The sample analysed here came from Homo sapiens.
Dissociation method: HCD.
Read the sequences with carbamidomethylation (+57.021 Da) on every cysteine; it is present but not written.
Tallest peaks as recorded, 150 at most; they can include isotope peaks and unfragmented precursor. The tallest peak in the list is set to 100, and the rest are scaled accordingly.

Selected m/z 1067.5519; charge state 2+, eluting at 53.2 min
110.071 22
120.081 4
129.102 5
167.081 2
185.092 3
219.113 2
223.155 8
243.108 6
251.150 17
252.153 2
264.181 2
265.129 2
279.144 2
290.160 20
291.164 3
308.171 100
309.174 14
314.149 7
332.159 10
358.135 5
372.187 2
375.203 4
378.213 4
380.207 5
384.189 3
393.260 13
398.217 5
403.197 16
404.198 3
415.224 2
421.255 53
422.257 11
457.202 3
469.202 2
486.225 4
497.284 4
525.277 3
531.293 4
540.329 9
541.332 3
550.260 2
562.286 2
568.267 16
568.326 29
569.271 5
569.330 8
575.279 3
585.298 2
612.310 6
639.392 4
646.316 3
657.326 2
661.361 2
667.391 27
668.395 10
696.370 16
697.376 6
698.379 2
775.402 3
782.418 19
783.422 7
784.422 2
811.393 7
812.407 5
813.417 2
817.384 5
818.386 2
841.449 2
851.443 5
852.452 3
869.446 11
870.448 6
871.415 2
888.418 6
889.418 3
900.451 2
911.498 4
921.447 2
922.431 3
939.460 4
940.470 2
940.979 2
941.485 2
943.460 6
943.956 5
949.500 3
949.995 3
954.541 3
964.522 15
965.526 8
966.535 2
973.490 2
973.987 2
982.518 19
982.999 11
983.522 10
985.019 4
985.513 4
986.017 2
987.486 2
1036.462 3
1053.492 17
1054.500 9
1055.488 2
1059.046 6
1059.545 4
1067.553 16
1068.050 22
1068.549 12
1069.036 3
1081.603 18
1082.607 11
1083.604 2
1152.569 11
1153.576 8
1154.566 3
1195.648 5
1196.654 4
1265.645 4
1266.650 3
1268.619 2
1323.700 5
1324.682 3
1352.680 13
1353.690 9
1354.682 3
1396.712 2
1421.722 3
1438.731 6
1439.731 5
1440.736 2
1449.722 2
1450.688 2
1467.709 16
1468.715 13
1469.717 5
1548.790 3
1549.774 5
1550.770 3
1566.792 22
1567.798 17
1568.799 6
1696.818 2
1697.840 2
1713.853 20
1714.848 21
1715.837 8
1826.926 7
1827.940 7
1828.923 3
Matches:
1. AVHLFVDSLVNQDKPSFAF | firm, 99%
Chemical formula: C100H148N24O28; Cleavages seen: 15 of 18
Annotated peaks: immonium H = 110.071, immonium F = 120.081, internal-PS-H2O = 167.081, internal-PS = 185.092, y2-H2O = 219.113, internal-HL-CO = 223.155, internal-NQ = 243.108, internal-HL = 251.150, internal-HL isotope = 252.153, b3-H2O = 290.160, b3-H2O isotope = 291.164, b3 = 308.171, b3 isotope = 309.174, internal-PSF-H2O = 314.149, internal-PSF = 332.159, internal-NQD = 358.135, internal-QDK = 372.187, y3 = 384.189, a4 = 393.260, internal-HLF = 398.217, internal-PSFA = 403.197, internal-PSFA isotope = 404.198, b4 = 421.255, b4 isotope = 422.257, internal-VNQD = 457.202, internal-VHLF = 497.284, a5 = 540.329, a5 isotope = 541.332, y5-H2O = 550.260, y5 = 568.267, b5 = 568.326, y5 isotope = 569.271, b5 isotope = 569.330, a6 = 639.392, b6 = 667.391, b6 isotope = 668.395, y6 = 696.370, y6 isotope = 697.376, y6 2nd isotope = 698.379, b14-NH3 2+ = 775.402, b7 = 782.418, b7 isotope = 783.422, b7 2nd isotope = 784.422, y7 = 811.393, b8-H2O = 851.443, b8-H2O isotope = 852.452, b8 = 869.446, b8 isotope = 870.448, y8-H2O = 921.447, y8-NH3 = 922.431, y8 = 939.460, y8 isotope = 940.470, b17 2+ = 949.500, b17 2+ isotope = 949.995, a9 = 954.541, b9-H2O = 964.522, b9-H2O isotope = 965.526, b9-H2O 2nd isotope = 966.535, y17-H2O 2+ = 973.490, y17-H2O 2+ isotope = 973.987, b9 = 982.518, b9 isotope = 983.522, b18 2+ = 985.019, b18 2+ isotope = 985.513, b18 2+ 2nd isotope = 986.017, y9-NH3 = 1036.462, y9 = 1053.492, y9 isotope = 1054.500, precursor-NH3 2+ = 1059.046, precursor-NH3 2+ isotope = 1059.545, precursor 2+ = 1067.553, precursor 2+ isotope = 1068.050, precursor 2+ 2nd isotope = 1068.549, b10 = 1081.603, b10 isotope = 1082.607, b10 2nd isotope = 1083.604, y10 = 1152.569, y10 isotope = 1153.576, b11 = 1195.648, b11 isotope = 1196.654, y11 = 1265.645, y11 isotope = 1266.650, b12 = 1323.700, y12 = 1352.680, y12 isotope = 1353.690, y12 2nd isotope = 1354.682, b13-NH3 = 1421.722, b13 = 1438.731, b13 isotope = 1439.731, b13 2nd isotope = 1440.736, y13-H2O = 1449.722, y13-NH3 = 1450.688, y13 = 1467.709, y13 isotope = 1468.715, y13 2nd isotope = 1469.717, b14-H2O = 1548.790, b14-NH3 = 1549.774, b14-NH3 isotope = 1550.770, y14 = 1566.792, y14 isotope = 1567.798, y14 2nd isotope = 1568.799, y15-NH3 = 1696.818, y15 = 1713.853, y15 isotope = 1714.848, y15 2nd isotope = 1715.837, y16 = 1826.926, y16 isotope = 1827.940